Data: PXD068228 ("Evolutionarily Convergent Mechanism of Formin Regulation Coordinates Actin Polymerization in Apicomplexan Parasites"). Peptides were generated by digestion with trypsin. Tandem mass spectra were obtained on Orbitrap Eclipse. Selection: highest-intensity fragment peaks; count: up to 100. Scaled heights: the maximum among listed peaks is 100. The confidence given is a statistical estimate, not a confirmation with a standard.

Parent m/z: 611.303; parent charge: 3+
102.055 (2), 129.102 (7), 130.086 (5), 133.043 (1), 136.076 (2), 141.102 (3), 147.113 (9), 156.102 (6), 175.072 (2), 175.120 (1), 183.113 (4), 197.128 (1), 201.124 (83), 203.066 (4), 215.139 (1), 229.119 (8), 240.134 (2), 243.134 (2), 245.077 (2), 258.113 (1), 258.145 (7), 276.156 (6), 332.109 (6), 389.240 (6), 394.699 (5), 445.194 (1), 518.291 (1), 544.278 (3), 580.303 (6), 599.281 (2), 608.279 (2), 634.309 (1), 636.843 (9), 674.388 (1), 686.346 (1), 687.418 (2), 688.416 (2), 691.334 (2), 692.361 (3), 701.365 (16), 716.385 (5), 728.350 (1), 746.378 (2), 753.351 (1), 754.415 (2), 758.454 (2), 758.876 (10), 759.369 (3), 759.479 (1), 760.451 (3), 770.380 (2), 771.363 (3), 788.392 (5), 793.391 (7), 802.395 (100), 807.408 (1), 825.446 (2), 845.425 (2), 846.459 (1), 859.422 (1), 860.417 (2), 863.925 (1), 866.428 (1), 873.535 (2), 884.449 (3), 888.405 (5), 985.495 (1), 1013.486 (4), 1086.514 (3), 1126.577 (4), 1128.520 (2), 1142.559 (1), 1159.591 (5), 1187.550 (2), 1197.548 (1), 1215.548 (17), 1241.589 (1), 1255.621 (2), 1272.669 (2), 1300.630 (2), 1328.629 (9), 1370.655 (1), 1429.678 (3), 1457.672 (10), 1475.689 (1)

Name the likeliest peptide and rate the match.
DISDELGTREPTELEK
Assignment confidence: near certain, 99%
Other candidates: -

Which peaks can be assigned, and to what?
147.11 (y1), 276.16 (y2), 389.24 (y3), 716.39 (y6), 845.43 (y7), 1159.59 (y10), 580.30 (y10(2+)), 1272.67 (y11), 636.84 (y11(2+)), 701.37 (y12(2+)), 758.88 (y13(2+)), 802.40 (y14(2+)), 229.12 (b2), 129.10 (y1-H2O), 130.09 (y1-NH3), 258.15 (y2-H2O), 1142.56 (y10-NH3), 692.36 (y12-H2O(2+)), 793.39 (y14-H2O(2+)), 201.12 (a2), 175.07 (int(SD-CO)), 203.07 (int(SD)), 215.14 (int(EL-CO)), 243.13 (int(EL)), 245.08 (int(DE)), 332.11 (int(SDE)), 445.19 (int(ISDE)), 102.06 (imm(E))

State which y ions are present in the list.
y1, y2, y3, y6, y7, y10, y11, y12, y13 and y14.